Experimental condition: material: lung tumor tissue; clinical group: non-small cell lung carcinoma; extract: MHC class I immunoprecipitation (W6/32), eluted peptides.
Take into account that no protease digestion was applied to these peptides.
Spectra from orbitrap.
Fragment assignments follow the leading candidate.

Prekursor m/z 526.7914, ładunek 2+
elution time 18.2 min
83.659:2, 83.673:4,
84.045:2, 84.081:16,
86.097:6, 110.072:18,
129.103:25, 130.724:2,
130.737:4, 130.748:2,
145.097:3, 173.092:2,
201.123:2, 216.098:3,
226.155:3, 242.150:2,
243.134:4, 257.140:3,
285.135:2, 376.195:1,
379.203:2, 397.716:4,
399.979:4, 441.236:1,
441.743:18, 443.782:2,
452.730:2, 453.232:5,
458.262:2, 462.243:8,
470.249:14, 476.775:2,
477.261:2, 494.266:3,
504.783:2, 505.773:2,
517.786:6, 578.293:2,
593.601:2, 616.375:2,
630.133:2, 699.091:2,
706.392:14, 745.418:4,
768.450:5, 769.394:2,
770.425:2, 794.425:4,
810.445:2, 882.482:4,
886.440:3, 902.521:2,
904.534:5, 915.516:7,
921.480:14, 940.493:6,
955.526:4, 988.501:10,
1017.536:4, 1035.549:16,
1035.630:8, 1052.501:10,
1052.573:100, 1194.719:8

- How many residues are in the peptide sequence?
  It contains 8 residues.

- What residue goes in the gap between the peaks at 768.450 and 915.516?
  That is a gap of 147.066, so it matches phenylalanine (F) (residue mass 147.068).

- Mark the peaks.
    768.450 y6
  915.516 y7 +F
  458.262 y7++
  285.135 b2 +HF
  441.236 b3 +R
  578.293 b4 +H
  706.392 b5 +K
  921.480 b7 +SQ
  242.150 y2-H2O
  243.134 y2-NH3
  452.730 b7-NH3++
  257.140 a2
  517.786 p-H2O++
  1052.573 p
  84.045 imm Q-NH3
  84.081 imm K-NH3
  86.097 imm L/I
  110.072 imm H

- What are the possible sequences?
  * HFRHKSQL (prob. 0.99)

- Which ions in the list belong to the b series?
  b2, b3, b4, b5 and b7.